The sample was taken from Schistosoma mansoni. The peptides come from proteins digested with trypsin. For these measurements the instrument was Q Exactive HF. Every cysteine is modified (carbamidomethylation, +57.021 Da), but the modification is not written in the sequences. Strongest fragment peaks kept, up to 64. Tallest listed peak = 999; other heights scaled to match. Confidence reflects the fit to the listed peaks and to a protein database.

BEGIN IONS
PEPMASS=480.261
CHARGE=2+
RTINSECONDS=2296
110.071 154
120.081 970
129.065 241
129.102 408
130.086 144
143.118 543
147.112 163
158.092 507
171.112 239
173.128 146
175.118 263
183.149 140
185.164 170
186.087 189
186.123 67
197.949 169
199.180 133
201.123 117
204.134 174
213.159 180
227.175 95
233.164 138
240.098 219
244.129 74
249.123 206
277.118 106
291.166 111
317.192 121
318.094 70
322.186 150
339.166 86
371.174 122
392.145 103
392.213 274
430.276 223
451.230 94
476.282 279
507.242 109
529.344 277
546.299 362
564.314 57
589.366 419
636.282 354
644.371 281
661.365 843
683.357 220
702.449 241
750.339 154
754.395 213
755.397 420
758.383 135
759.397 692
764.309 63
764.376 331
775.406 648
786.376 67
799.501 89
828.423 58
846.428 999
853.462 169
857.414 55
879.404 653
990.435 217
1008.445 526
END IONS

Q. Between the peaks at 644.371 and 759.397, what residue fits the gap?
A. The interval measures 115.026 and matches aspartate (D), residue mass 115.027.

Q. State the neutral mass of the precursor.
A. Neutral mass: 958.507 Da; formula: (m/z − 1.00728) × 2.

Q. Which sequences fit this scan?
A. LSDDVLAAR
Probability: 99%

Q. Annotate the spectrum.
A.
- y8, 846.428
- y7, 759.397
- y1-NH3, 158.092
- y6, 644.371
- y5, 529.344
- y1, 175.118
- y4, 430.276
- a2, 173.128
- y3, 317.192
- b2, 201.123
- int. SDD, 318.094
- y8-H2O, 828.423
Likely co-fragmented peptide: IGLFEDKEDTSGK [z=3] - y1 147.112, b2 171.112, y2 204.134, y3 291.166, y4 392.213, y5 507.242, y6 636.282, y7 764.376, y8 879.404, y9 1008.445